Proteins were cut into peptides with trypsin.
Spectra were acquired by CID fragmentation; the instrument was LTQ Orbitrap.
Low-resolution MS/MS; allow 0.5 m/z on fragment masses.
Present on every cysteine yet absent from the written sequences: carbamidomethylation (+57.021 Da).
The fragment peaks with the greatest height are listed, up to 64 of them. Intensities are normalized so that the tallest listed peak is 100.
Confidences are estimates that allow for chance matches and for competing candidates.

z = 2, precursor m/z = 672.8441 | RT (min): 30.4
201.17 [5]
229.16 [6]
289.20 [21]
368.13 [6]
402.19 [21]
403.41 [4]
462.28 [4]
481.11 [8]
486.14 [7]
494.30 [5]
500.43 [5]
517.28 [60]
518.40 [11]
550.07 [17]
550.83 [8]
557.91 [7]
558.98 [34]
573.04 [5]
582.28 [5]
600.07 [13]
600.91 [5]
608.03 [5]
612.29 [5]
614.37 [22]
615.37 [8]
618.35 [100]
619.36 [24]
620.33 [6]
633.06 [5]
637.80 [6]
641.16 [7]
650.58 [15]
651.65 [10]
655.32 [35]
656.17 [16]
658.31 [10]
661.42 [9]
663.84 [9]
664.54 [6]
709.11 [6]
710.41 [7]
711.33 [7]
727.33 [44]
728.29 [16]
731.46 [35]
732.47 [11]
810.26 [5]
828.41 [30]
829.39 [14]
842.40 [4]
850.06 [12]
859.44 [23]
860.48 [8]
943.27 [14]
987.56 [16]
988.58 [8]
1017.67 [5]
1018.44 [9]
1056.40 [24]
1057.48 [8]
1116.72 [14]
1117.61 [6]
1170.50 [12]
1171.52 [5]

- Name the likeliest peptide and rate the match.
  DIEQQITDLNR
Assignment confidence: 0.99

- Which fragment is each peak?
  y5 at 618.35 | y4 at 517.28 | b6 at 727.33 | y6 at 731.46 | y9^2 at 558.98 | b7 at 828.41 | b9 at 1056.40 | y5 iso1 at 619.36 | y7 at 859.44 | b5 at 614.37 | y3 at 402.19 | y2 at 289.20 | b6 iso1 at 728.29 | y8 at 987.56 | b7 iso1 at 829.39 | y9 at 1116.72 | b10 at 1170.50 | y6 iso1 at 732.47 | y4 iso1 at 518.40 | precursor-H2O^2 at 663.84 | b9 iso1 at 1057.48 | y7 iso1 at 860.48 | y8 iso1 at 988.58 | b4 at 486.14 | b6-NH3 at 710.41 | y9 iso1 at 1117.61 | b2 at 229.16 | a2 at 201.17 | y8^2 at 494.30 | b10 iso1 at 1171.52 | y7-NH3 at 842.40

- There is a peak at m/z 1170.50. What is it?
  m/z 1170.50 = b10; the first 10 residues (DIEQQITDLN), charge 1+.

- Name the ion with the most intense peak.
  m/z 618.35: y5, the last 5 residues (TDLNR), charge 1+.